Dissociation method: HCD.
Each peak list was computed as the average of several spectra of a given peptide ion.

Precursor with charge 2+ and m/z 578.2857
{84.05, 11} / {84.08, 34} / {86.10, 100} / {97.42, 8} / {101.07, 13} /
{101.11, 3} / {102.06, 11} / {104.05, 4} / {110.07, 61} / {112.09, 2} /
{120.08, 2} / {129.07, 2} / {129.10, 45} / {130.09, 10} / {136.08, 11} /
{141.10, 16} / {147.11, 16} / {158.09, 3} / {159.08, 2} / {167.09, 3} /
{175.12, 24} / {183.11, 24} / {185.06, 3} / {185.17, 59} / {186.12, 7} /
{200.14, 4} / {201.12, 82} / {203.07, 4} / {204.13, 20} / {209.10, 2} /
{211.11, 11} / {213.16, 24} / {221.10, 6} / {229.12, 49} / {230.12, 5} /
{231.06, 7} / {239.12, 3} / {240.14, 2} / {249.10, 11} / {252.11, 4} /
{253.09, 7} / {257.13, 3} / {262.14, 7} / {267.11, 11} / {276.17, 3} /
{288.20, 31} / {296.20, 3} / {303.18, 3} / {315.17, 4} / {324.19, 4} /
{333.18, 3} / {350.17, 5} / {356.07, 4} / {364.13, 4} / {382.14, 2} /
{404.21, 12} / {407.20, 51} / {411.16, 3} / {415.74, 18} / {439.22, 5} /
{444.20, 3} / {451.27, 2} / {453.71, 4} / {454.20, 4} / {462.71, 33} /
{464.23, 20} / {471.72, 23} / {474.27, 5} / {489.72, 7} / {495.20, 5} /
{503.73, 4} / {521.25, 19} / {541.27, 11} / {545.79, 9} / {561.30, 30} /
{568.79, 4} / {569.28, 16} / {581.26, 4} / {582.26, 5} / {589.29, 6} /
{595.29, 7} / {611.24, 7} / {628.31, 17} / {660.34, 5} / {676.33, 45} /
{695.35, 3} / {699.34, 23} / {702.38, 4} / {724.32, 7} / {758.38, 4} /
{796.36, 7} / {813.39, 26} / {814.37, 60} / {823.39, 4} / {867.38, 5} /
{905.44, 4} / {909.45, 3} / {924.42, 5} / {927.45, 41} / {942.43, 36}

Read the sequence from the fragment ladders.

The precursor sits at m/z 578.2857 with charge 2+, so the neutral mass is 1154.557 Da.

The y series is read from the C-terminus and starts from water plus a proton (19.018):
y1 147.11: +128.09 = K
y2 204.13: +57.02 = G
y3 333.18: +129.05 = E
y4 404.21: +71.03 = A
y5 541.27: +137.06 = H
y6 628.31: +87.04 = S
y7 699.34: +71.03 = A
y8 814.37: +115.03 = D
y9 927.45: +113.08 = L/I
Last y ion to whole peptide (MH+): 228.11 = perhaps D + L/I, or E + V (order unknown)

The b-ion series, read from the N-terminus, with a start of 1.007 (one proton):
b2 229.12: +228.11 = perhaps D + L/I, or E + V, or M + P (order unknown)
b 823.39: +594.27 = a gap (residues unknown)
Subtract the last b ion from the whole peptide (MH+, less water): 314.16 = perhaps K + W (order unknown)

These singly charged ions give only part of the sequence: <gap 228.11>LDASHAEGK. Any L could be I.

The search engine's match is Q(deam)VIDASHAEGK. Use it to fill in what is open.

- Q(deam)V: calculated 228.111, observed 228.11
Peptide mass: 1154.557 Da (calculated).

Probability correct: 99%
Peaks accounted for: immonium E-H2O = 84.05; immonium K-NH3 = 84.08; immonium L/I = 86.10; immonium K = 101.11; a1 = 102.06; immonium H = 110.07; y1-H2O = 129.10; y1-NH3 = 130.09; y1 = 147.11; internal AS = 159.08; internal VI-CO = 185.17; y2-H2O = 186.12; a2 = 201.12; y2 = 204.13; internal HA = 209.10; b2-H2O = 211.11; internal VI = 213.16; b2 = 229.12; y3-H2O = 315.17; b3-H2O = 324.19; y3 = 333.18; y7 2+ = 350.17; y4 = 404.21; internal DASH = 411.16; b4-H2O = 439.22; y9 2+ = 464.23; y5 = 541.27; p-H2O 2+ = 569.28; y6 = 628.31; y7 = 699.34; y8-H2O = 796.36; y8 = 814.37; b8 = 823.39; y9-H2O = 909.45; y9 = 927.45